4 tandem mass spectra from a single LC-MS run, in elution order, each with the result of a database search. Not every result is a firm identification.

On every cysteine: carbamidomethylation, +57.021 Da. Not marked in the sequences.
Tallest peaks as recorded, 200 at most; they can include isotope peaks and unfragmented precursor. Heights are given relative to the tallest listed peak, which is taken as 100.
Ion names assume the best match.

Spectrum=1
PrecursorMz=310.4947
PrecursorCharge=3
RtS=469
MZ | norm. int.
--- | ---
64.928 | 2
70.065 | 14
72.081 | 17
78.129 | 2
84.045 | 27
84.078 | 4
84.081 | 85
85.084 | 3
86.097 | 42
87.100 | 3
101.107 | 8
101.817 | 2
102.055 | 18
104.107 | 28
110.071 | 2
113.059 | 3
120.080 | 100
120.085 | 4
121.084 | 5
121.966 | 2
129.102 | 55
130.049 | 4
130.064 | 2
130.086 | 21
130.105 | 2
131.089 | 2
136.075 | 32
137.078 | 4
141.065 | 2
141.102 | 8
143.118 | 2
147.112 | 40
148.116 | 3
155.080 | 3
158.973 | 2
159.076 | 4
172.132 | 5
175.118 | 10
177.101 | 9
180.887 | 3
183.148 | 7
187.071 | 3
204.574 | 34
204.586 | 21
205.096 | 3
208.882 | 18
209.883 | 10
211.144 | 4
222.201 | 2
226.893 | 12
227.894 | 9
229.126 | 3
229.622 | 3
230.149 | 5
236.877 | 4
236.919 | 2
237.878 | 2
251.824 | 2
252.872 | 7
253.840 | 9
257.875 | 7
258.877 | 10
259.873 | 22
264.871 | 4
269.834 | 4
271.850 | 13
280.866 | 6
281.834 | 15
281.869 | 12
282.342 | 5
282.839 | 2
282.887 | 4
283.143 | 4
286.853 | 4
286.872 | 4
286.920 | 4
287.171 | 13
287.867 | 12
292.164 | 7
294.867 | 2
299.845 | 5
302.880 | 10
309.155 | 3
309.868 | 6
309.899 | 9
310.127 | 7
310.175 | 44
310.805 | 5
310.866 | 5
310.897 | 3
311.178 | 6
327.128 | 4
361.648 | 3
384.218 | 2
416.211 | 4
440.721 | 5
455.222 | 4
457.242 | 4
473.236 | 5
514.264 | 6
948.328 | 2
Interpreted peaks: 147.112 y1 | 457.242 y3 | 229.126 y3 2+ | 514.264 y4 | 230.149 b2 | 287.171 b3 | 416.211 b4 | 473.236 b5 | 129.102 y1-H2O | 130.086 y1-NH3 | 292.164 y2-H2O | 455.222 b5-H2O | 101.107 a1 | 84.045 imm E-H2O | 84.081 imm K-NH3 | 102.055 imm E | 120.080 imm F | 136.075 imm Y | 85.084 imm K-NH3 iso1 | 121.084 imm F iso1 | 131.089 y1-NH3 iso1 | 137.078 imm Y iso1 | 148.116 y1 iso1
Call: KTGEGFYK, 0.98
Calculated monoisotopic mass: 928.4654 Da
From protein: Hydroxyacyl-coenzyme A dehydrogenase, mitochondrial (Hadh, Q61425)
Residues: 305-312
Organism: Mus musculus
Order not shown by the fragments: K1-T2, F6-Y7

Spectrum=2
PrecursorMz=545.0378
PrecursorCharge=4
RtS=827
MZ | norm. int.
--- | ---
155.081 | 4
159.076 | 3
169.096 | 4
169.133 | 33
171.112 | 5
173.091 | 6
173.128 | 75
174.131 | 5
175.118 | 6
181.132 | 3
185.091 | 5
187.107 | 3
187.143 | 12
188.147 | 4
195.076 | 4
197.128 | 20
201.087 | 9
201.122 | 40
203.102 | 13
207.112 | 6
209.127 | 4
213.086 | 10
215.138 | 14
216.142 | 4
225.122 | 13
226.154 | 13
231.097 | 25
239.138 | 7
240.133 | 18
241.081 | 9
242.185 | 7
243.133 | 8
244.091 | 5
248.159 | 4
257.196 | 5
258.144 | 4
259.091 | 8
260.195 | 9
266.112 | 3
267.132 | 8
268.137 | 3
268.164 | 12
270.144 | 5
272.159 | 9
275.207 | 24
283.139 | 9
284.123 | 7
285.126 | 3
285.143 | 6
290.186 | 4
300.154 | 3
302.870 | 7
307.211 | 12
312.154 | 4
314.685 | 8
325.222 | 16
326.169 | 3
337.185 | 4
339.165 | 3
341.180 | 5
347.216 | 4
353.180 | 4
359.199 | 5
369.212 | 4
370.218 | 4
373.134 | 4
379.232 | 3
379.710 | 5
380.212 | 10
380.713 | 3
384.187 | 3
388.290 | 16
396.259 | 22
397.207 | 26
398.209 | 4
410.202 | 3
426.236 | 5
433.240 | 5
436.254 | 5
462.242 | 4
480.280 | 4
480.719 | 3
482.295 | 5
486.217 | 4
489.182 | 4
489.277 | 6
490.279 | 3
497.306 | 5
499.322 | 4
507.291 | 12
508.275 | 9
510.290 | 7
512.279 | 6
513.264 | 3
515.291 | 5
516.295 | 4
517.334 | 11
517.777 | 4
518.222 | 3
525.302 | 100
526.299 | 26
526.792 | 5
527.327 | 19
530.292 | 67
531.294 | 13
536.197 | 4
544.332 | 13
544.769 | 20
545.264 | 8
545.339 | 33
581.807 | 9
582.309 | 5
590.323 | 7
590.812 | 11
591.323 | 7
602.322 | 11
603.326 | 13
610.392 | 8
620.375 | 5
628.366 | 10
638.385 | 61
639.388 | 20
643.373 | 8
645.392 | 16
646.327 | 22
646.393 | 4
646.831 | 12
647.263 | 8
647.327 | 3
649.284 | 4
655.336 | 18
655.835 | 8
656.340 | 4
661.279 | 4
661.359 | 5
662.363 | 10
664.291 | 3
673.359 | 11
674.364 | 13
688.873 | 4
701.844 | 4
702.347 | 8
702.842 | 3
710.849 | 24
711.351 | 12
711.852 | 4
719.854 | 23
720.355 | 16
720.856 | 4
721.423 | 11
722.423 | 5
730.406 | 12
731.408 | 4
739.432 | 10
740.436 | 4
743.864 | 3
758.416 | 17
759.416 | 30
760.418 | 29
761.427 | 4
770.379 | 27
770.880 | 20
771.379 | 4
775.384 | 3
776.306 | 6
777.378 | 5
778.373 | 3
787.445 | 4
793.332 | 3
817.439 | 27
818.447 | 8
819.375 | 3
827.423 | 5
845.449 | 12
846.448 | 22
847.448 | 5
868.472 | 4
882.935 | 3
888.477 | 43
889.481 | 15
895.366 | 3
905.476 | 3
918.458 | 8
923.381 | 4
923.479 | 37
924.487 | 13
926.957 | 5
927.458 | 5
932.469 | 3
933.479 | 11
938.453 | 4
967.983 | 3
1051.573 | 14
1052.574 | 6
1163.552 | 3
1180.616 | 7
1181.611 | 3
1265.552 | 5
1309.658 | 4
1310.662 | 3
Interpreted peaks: 275.207 y2 | 388.290 y3 | 517.334 y4 | 645.392 y5 | 923.479 y7 | 462.242 y7 2+ | 1051.573 y8 | 1180.616 y9 | 590.812 y9 2+ | 1309.658 y10 | 655.336 y10 2+ | 719.854 y11 2+ | 770.379 y12 2+ | 926.957 y15 2+ | 226.154 b2 | 325.222 b3 | 396.259 b4 | 525.302 b5 | 638.385 b6 | 739.432 b7 | 868.472 b8 | 257.196 y2-H2O | 499.322 y4-H2O | 628.366 y5-NH3 | 314.685 y5-NH3 2+ | 905.476 y7-H2O | 517.777 y8-NH3 2+ | 581.807 y9-H2O 2+ | 646.327 y10-H2O 2+ | 710.849 y11-H2O 2+ | 882.935 y14-NH3 2+ | 967.983 y16-NH3 2+ | 209.127 b2-NH3 | 307.211 b3-H2O | 379.232 b4-NH3 | 507.291 b5-H2O | 508.275 b5-NH3 | 620.375 b6-H2O | 721.423 b7-H2O | 497.306 a5 | 610.392 a6 | 268.164 internal PVA | 300.154 internal VAE | 373.134 internal DQE | 397.207 internal PVAE | 486.217 internal DQEL | 489.182 internal TEEE | 510.290 internal PVAEL | 536.197 internal YDQE | 398.209 internal PVAE iso1 | 582.309 y9-H2O 2+ iso1 | 639.388 b6 iso1 | 646.393 y5 iso1 | 646.831 y10-H2O 2+ iso1 | 647.327 y10-H2O 2+ iso2 | 655.835 y10 2+ iso1 | 656.340 y10 2+ iso2 | 711.351 y11-H2O 2+ iso1 | 711.852 y11-H2O 2+ iso2 | 720.355 y11 2+ iso1 | 720.856 y11 2+ iso2 | 722.423 b7-H2O iso1 | 740.436 b7 iso1 | 770.880 y12 2+ iso1 | 771.379 y12 2+ iso2 | 924.487 y7 iso1 | 927.458 y15 2+ iso1 | 1052.574 y8 iso1 | 1181.611 y9 iso1 | 1310.662 y10 iso1
Call: KPVAELTEEEKYDQELKK, 0.99
Calculated monoisotopic mass: 2176.1263 Da
From protein: Small ribosomal subunit protein uS7m (Mrps7, Q80X85)
Residues: 53-70
Organism: Mus musculus
Order not shown by the fragments: K1-P2, Y12-D13

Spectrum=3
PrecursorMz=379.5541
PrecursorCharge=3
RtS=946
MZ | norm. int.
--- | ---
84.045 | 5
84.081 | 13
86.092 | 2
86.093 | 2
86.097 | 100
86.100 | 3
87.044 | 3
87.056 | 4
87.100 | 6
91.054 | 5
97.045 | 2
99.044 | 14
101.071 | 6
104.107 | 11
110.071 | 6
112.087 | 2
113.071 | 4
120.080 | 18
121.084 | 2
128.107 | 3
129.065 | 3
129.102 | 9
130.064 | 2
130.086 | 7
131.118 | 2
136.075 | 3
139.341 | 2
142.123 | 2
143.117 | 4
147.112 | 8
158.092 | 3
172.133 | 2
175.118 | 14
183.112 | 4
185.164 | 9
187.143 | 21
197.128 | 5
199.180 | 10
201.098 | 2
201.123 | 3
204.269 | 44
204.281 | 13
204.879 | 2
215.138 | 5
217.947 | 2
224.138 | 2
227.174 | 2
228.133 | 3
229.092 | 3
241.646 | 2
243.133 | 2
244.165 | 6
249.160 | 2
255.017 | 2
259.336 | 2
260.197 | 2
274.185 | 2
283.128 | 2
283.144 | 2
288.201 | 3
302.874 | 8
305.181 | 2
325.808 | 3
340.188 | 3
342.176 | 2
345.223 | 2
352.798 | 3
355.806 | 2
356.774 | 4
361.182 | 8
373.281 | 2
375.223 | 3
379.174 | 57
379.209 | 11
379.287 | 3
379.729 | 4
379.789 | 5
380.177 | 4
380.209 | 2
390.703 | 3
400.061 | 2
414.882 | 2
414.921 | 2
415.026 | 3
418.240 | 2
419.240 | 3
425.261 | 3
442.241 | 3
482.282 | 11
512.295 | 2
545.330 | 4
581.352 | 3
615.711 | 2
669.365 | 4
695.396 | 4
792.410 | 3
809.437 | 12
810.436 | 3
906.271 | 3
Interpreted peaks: 175.118 y1 | 288.201 y2 | 425.261 y3 | 482.282 y4 | 241.646 y4 2+ | 581.352 y5 | 695.396 y6 | 809.437 y7 | 512.295 y9 2+ | 215.138 b2 | 158.092 y1-NH3 | 792.410 y7-NH3 | 197.128 b2-H2O | 187.143 a2 | 342.176 internal LNN | 86.097 imm L/I | 87.056 imm N | 110.071 imm H | 112.087 imm R-NH3 | 810.436 y7 iso1
Call: ITLNNVGHLR, 0.99
Calculated monoisotopic mass: 1135.6462 Da
From protein: G-protein-signaling modulator 1 (Gpsm1, Q6IR34)
Residues: 576-585
Organism: Mus musculus
Order not shown by the fragments: none

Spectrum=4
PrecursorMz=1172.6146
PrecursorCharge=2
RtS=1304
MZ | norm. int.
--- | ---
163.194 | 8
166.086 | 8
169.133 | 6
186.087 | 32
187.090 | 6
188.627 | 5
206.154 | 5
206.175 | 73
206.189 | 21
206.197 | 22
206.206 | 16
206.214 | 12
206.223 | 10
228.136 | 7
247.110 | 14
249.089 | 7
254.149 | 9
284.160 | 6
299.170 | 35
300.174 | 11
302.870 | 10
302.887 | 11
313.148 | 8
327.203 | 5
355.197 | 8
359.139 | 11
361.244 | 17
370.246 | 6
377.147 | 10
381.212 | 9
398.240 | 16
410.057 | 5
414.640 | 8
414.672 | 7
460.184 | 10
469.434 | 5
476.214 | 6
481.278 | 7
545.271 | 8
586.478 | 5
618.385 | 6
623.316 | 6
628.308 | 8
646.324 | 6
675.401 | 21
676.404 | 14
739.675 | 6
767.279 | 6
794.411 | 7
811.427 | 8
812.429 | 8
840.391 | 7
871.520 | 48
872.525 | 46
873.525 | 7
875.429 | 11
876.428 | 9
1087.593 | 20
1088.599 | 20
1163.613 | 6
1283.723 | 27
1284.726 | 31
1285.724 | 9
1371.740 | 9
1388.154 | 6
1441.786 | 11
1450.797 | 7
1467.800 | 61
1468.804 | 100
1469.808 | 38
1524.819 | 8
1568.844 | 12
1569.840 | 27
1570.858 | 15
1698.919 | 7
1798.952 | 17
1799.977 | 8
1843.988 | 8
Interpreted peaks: nothing assigned
Call: no confident match

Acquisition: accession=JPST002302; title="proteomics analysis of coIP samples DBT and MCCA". This one is from Mus musculus. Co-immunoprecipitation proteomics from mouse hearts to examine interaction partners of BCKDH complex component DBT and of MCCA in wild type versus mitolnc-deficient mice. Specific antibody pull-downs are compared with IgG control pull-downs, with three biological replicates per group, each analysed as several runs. Sample details: treatment: anti-DBT antibody pull-down. Enzyme: trypsin. Fragment spectra were generated by HCD and measured on Q Exactive.